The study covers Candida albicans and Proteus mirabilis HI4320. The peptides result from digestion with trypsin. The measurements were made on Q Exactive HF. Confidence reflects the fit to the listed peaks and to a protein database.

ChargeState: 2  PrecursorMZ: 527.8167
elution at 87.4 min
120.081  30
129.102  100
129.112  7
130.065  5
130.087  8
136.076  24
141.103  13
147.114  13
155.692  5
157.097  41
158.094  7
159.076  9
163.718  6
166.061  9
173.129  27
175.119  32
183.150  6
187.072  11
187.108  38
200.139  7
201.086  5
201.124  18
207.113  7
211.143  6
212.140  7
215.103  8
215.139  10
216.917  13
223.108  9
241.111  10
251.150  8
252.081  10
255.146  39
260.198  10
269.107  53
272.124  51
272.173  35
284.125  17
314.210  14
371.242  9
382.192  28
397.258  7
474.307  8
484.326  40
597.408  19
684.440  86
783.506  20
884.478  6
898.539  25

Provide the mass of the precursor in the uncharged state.
Multiplying (m/z − 1.00728) by 2 gives a neutral mass of 1053.619 Da.

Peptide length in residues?
It contains 10 residues.

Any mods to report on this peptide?
Negative.

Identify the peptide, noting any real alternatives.
#1 GVDVSIIVPR (99%)

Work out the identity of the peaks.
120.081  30 [n/a]
129.102  100 [a2]
129.112  7 [imm. R]
130.065  5 [n/a]
130.087  8 [n/a]
136.076  24 [n/a]
141.103  13 [n/a]
147.114  13 [n/a]
155.692  5 [n/a]
157.097  41 [b2]
158.094  7 [y1-NH3]
159.076  9 [n/a]
163.718  6 [n/a]
166.061  9 [n/a]
173.129  27 [int SI-CO]
175.119  32 [y1]
183.150  6 [n/a]
187.072  11 [n/a]
187.108  38 [int VS]
200.139  7 [n/a]
201.086  5 [n/a]
201.124  18 [int SI]
207.113  7 [n/a]
211.143  6 [n/a]
212.140  7 [n/a]
215.103  8 [int VD]
215.139  10 [n/a]
216.917  13 [n/a]
223.108  9 [n/a]
241.111  10 [n/a]
251.150  8 [n/a]
252.081  10 [n/a]
255.146  39 [y2-NH3]
260.198  10 [n/a]
269.107  53 [n/a]
272.124  51 [b3]
272.173  35 [y2]
284.125  17 [n/a]
314.210  14 [int SII]
371.242  9 [y3]
382.192  28 [n/a]
397.258  7 [n/a]
474.307  8 [n/a]
484.326  40 [y4]
597.408  19 [y5]
684.440  86 [y6]
783.506  20 [y7]
884.478  6 [n/a]
898.539  25 [y8]

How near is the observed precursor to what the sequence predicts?
Calculation gives m/z 527.8164, hence an error of +0.6 ppm.

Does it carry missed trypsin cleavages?
The peptide contains none.

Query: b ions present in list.
b2 and b3.